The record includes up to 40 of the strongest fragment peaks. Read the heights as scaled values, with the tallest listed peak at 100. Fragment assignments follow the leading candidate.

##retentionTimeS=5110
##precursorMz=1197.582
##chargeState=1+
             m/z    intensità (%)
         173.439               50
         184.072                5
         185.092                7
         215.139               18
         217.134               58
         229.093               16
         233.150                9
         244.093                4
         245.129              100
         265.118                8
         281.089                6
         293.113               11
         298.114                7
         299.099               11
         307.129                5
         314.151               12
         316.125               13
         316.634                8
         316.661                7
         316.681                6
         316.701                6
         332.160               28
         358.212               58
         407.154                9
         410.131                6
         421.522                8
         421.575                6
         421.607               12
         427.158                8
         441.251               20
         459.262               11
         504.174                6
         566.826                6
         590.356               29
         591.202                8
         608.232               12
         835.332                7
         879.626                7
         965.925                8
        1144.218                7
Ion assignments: 233.150: y2, 590.356: y5, 293.113: b2, 407.154: b3, 608.232: b5, 215.139: y2-H2O, 591.202: b5-NH3, 835.332: b7-NH3, 265.118: a2
Best candidate: YENNSPFLTI (confidence 90%)
Modifications: none
Calculated monoisotopic mass: 1196.5714 Da
Bond coverage: 4 of 9
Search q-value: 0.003
From protein: Dolichyl-diphosphooligosaccharide--protein glycosyltransferase subunit 1 (RPN1, P04843)
Residues the ladder does not order: Y1-E2, N4-S5, P6-L8, T9-I10

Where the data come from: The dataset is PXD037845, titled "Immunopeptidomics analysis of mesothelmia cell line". Sample: Homo sapiens. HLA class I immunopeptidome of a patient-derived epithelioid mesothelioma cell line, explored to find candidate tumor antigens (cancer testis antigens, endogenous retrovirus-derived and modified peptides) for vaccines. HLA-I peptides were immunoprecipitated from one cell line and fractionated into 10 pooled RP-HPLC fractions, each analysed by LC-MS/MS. Enzyme: none (no digestion step). Source instrument: Orbitrap Fusion.